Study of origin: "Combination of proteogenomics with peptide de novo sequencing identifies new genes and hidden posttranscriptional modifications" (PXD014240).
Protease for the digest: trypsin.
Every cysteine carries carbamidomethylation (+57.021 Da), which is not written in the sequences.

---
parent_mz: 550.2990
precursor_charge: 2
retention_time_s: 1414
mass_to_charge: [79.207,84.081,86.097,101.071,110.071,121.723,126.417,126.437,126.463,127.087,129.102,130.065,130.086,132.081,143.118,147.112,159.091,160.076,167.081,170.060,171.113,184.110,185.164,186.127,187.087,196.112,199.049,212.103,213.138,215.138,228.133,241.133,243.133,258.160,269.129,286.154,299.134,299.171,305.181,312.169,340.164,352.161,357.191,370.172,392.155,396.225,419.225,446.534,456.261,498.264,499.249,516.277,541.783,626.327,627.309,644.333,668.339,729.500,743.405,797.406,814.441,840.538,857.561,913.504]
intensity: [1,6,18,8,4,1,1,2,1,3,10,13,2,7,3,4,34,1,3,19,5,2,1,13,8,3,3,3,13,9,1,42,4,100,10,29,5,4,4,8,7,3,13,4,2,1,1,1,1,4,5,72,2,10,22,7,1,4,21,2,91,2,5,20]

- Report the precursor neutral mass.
  Using (m/z − 1.00728) × 2, the mass is 1098.583 Da.

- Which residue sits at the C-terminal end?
  That is lysine (K).

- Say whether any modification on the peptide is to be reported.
  The answer is no.

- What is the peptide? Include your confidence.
  WVAVQPNSAK
Confidence in the match: 99%

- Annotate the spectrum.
    147.112 y1
  305.181 y3
  419.225 y4
  516.277 y5
  644.333 y6
  743.405 y7
  814.441 y8
  913.504 y9
  286.154 b2
  357.191 b3
  456.261 b4
  129.102 y1-H2O
  130.086 y1-NH3
  498.264 y5-H2O
  499.249 y5-NH3
  626.327 y6-H2O
  627.309 y6-NH3
  797.406 y8-NH3
  258.160 a2
  541.783 precursor-NH3²⁺
  143.118 VA-CO internal
  171.113 VA internal
  212.103 PN internal
  228.133 VQ internal
  299.134 PNS internal
  299.171 AVQ internal
  370.172 PNSA internal
  396.225 AVQP internal
  84.081 imm. K-NH3
  101.071 imm. Q
  159.091 imm. W

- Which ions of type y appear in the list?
  y1, y3, y4, y5, y6, y7, y8 and y9.